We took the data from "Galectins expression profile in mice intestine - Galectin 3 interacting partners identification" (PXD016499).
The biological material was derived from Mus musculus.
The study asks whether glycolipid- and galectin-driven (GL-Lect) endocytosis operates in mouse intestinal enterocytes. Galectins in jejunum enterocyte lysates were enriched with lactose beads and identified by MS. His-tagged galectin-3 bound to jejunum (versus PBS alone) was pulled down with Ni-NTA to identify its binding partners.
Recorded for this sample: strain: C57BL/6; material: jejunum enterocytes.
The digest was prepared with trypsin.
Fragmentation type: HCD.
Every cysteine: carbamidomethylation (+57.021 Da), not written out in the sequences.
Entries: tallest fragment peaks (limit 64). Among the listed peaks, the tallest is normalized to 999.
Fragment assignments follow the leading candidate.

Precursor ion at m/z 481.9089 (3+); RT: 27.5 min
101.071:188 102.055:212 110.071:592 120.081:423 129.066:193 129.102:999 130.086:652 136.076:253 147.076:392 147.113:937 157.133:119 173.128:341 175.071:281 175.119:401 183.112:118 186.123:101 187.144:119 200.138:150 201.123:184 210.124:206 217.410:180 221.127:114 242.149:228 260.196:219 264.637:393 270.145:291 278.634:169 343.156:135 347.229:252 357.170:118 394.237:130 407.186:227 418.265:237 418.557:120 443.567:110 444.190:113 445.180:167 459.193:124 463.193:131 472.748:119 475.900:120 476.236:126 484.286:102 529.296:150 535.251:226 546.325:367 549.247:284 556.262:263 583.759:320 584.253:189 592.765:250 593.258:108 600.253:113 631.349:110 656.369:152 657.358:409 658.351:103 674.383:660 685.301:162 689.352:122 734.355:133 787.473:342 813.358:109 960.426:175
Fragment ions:
147.113	y1
260.196	y2
347.229	y3
484.286	y4
631.349	y5
443.567	y10^3+
556.262	b4
278.634	b4^2+
685.301	b5
343.156	b5^2+
813.358	b6
407.186	b6^2+
960.426	b7
549.247	b8^2+
592.765	b9^2+
129.102	y1-18
130.086	y1-17
583.759	b9-18^2+
584.253	b9-17^2+
475.900	precursor-18^3+
476.236	precursor-17^3+
101.071	Q immonium
102.055	E immonium
110.071	H immonium
120.081	F immonium
Candidate: DRFHEQFHSLK
Assignment confidence: secure
Lower-ranked matches: none
Mods: none
Calculated mass: 1442.7055 Da
Share of listed intensity explained: 47%
Backbone bonds with an ion: 8 of 10
Precursor neutral mass: 1442.705 Da
Stretches of unproven order: R2-H4